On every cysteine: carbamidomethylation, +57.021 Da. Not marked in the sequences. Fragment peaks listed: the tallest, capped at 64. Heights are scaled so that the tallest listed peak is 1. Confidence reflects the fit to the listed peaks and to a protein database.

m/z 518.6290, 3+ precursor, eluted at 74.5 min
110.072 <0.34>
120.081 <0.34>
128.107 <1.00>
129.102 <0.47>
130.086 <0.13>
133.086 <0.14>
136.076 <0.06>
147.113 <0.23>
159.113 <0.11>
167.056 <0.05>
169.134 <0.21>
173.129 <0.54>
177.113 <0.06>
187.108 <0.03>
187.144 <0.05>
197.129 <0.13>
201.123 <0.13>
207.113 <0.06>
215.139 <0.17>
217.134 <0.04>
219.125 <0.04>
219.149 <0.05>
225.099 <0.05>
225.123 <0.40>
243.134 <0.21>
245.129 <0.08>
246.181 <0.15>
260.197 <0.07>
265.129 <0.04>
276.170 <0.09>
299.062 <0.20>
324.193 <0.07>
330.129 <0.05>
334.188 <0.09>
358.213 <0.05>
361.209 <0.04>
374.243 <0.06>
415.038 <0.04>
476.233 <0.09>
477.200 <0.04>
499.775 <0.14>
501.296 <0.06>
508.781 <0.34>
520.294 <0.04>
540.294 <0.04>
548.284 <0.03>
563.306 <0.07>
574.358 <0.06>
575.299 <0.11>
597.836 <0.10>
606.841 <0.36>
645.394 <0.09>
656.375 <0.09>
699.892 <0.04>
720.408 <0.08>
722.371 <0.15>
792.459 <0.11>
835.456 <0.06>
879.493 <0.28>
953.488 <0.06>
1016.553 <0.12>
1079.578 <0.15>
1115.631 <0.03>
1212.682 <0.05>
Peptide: [Acetyl]-ISVPVHSFASLNIK
Confidence: very likely
Mods: acetylation on the N-terminus; Elemental formula: C72H116N18O20; Error: +2.5 ppm; Cleavages seen: 12 of 13; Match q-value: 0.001; Source protein: Peripherin (PRPH, P41219); Neutral mass: 1552.865 Da
Labelled peaks:
147.11,y1
260.20,y2
374.24,y3
574.36,y5
645.39,y6
792.46,y7
879.49,y8
1016.55,y9
508.78,y9²⁺
1115.63,y10
1212.68,y11
606.84,y11²⁺
656.38,y12²⁺
699.89,y13²⁺
243.13,b2
129.10,y1-H2O
130.09,y1-NH3
499.78,y9-H2O²⁺
597.84,y11-H2O²⁺
225.12,b2-H2O
324.19,b3-H2O
128.11,a1
215.14,a2
159.11,internal-SV-CO
169.13,internal-VP-CO
173.13,internal-SL-CO
187.11,internal-SV
197.13,internal-VP
201.12,internal-SL
225.10,internal-HS
334.19,internal-PVH
110.07,immonium H
120.08,immonium F

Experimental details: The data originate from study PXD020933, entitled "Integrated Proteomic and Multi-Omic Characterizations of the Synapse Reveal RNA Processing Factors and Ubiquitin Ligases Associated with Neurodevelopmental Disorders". The study's record names Homo sapiens and Mus musculus. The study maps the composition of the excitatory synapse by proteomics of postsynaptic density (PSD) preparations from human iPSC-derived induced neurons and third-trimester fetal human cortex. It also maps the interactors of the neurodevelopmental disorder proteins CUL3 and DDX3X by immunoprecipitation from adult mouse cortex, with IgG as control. Sample details: strain: hiPSC-derived induced neurons; material: induced neurons; time: 3 weeks; extract: postsynaptic density fraction. Digestion of the proteins employed trypsin. For these measurements the instrument was Q Exactive and fragmentation was done by HCD.